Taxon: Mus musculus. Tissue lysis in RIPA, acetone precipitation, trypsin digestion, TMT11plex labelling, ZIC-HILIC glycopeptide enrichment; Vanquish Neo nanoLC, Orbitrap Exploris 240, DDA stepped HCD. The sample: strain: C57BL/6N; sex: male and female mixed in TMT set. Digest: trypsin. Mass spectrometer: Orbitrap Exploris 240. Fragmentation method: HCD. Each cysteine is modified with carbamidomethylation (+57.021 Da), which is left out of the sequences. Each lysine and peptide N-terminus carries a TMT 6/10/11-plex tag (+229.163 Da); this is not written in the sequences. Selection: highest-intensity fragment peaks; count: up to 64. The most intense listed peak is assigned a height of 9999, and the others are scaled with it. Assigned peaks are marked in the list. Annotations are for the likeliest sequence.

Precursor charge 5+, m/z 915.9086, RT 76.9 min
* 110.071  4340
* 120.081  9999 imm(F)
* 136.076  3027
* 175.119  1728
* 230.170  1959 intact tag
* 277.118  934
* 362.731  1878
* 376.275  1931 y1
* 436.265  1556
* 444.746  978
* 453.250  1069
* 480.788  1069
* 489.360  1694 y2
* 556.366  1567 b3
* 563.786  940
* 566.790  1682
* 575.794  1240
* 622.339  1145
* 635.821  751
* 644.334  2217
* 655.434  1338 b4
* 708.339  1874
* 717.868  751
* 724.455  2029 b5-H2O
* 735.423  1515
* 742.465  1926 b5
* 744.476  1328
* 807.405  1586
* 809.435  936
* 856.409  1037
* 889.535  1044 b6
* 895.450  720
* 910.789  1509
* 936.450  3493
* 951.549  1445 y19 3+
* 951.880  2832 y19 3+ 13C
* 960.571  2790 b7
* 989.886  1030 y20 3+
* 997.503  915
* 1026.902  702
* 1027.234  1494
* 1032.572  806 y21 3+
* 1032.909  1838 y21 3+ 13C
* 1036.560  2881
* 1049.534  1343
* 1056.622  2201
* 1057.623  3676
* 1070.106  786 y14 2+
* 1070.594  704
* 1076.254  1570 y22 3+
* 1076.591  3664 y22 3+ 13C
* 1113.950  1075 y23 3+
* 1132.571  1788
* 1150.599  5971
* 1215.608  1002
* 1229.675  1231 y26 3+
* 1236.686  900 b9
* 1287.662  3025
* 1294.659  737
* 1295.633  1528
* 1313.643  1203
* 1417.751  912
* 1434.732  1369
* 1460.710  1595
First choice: VLNVSFAFELMQDGGLEKPKPRPEDIVNCDLK
Confidence: 90%
Close rivals: n/a
Modifications: only the fixed ones | Molecular formula: C194[13C]16H340N46[15N]4O58S2 | Calculated monoisotopic mass: 4574.5052 Da | Bonds covered: 13 of 31 | Taxon: Mus musculus | Precursor neutral mass: 4574.507 Da | Order taken from the database: V1-N3, F8-E9, G14-K18, P19-D30